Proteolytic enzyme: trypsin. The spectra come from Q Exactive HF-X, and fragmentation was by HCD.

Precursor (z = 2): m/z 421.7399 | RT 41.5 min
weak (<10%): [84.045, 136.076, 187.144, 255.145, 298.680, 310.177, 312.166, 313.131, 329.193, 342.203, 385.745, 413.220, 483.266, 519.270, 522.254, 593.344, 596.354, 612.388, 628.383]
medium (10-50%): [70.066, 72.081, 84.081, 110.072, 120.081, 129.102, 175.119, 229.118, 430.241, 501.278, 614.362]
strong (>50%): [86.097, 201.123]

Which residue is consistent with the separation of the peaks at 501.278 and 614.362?
Taking the difference yields 113.084, in agreement with leucine or isoleucine (L/I), residue mass 113.084.

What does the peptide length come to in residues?
Residue count: 8.

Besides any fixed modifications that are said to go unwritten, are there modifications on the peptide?
Modifications to report: none.

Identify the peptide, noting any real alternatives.
DLLATGPR
Probability correct: 0.99
Close rivals: none

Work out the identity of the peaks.
201.123 (a2+), 86.097 (imm L/I), 501.278 (y5+), 229.118 (b2+), 614.362 (y6+), 430.241 (y4+), 70.066 (imm P), 175.119 (y1+), 329.193 (y3+), 342.203 (b3+), 312.166 (y3-NH3+), 255.145 (y2-NH3+), 298.680 (y6-H2O++), 483.266 (y5-H2O+), 596.354 (y6-H2O+)

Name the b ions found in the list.
b2 and b3.

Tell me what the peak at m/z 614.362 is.
What appears at m/z 614.362 is y6+, namely the last 6 residues (LATGPR), charge 1+.

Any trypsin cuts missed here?
None.